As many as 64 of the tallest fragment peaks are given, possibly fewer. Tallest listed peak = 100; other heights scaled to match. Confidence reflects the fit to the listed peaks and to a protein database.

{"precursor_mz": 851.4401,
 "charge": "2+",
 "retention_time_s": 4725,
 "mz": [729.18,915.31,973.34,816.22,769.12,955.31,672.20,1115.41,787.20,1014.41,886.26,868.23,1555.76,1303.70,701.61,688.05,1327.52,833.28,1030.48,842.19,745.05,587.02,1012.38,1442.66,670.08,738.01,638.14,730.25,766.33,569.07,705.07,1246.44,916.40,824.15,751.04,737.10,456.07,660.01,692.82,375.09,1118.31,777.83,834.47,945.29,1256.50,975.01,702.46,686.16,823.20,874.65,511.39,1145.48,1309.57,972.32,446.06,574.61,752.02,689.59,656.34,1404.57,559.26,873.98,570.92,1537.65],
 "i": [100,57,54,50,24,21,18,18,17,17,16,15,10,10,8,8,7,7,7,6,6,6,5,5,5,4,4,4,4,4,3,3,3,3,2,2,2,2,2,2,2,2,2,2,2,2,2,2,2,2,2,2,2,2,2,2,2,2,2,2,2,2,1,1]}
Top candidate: GLEVGMTVVSGPEADIK
Probability correct: 0.99
Chemical formula: C73H124N18O26S
Mass error: +0.1 ppm
Explained intensity: 87%
Measured neutral mass: 1700.866 Da
Peak assignments: y3 375.09, y4 446.06, b5 456.07, b6-H2O 569.07, b6 587.02, b7-H2O 670.08, y6 672.20, b7 688.05, y14-H2O^2 692.82, y14^2 701.61, y7 729.18, y7 isotope 730.25, y15^2 766.33, b8-H2O 769.12, b8 787.20, y8 816.22, p-H2O^2 842.19, b9-H2O 868.23, b9 886.26, y9 915.31, y9 isotope 916.40, b10-H2O 955.31, b10 973.34, b11-H2O 1012.38, y10 1014.41, b11 1030.48, y11 1115.41, y12 1246.44, b13 1256.50, y13 1303.70, b14 1327.52, b15 1442.66, b16 1555.76

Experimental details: Proteins were digested with trypsin. Fragmentation was carried out by CID, with Orbitrap Fusion Lumos as the instrument. The fragment scans are low resolution (about ±0.5 m/z).